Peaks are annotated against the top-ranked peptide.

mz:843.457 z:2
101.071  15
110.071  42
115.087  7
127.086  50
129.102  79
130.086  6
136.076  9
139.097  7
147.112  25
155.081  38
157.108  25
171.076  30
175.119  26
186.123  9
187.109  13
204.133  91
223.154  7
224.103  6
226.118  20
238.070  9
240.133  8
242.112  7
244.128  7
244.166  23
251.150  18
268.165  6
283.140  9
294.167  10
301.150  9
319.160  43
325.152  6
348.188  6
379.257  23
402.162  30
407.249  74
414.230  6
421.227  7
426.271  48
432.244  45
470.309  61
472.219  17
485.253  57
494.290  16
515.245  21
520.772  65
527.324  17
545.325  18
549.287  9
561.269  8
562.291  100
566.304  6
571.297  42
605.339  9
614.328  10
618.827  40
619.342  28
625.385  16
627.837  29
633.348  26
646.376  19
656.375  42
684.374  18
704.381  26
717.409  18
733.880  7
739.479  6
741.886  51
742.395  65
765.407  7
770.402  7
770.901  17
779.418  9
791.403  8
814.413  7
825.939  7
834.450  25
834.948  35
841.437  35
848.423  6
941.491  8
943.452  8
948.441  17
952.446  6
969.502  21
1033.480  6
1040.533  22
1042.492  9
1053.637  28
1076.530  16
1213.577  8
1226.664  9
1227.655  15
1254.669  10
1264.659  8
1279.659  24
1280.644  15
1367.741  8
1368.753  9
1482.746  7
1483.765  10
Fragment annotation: [(101.071, "immonium Q"), (110.071, "immonium H"), (129.102, "y1-18"), (130.086, "y1-17"), (147.112, "y1"), (186.123, "y2-18"), (187.109, "y2-17"), (204.133, "y2"), (223.154, "internal-HI-28"), (251.150, "internal-HI"), (294.167, "b2"), (301.150, "y3-18"), (319.160, "y3"), (379.257, "a3"), (407.249, "b3"), (414.230, "y4-18"), (421.227, "b7^2+"), (432.244, "y4"), (485.253, "b8^2+"), (520.772, "b9^2+"), (527.324, "y5-18"), (545.325, "y5"), (562.291, "b10-18^2+"), (571.297, "b10^2+"), (618.827, "b11-18^2+"), (627.837, "b11^2+"), (633.348, "b5"), (646.376, "y6"), (684.374, "b12^2+"), (704.381, "b6"), (717.409, "y7"), (741.886, "b13^2+"), (765.407, "y14^2+"), (770.402, "b14^2+"), (834.450, "p-18^2+"), (834.948, "p-17^2+"), (841.437, "b7"), (969.502, "b8"), (1040.533, "b9"), (1226.664, "a11"), (1254.669, "b11"), (1279.659, "y12"), (1367.741, "b12"), (1368.753, "b12 13C")]
Suggested sequence: RHIPEAHQATLLDGK (prob. 99%)
Chemical formula: C73H120N24O22; Neutral mass: 1684.899 Da

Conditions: The sample is from Homo sapiens. The sample: run type: fraction series; strain: MHCC97H; material: cells; health: hepatocellular carcinoma; method: Q Exactive, data-dependent LC-MS/MS. Acquired with HCD fragmentation.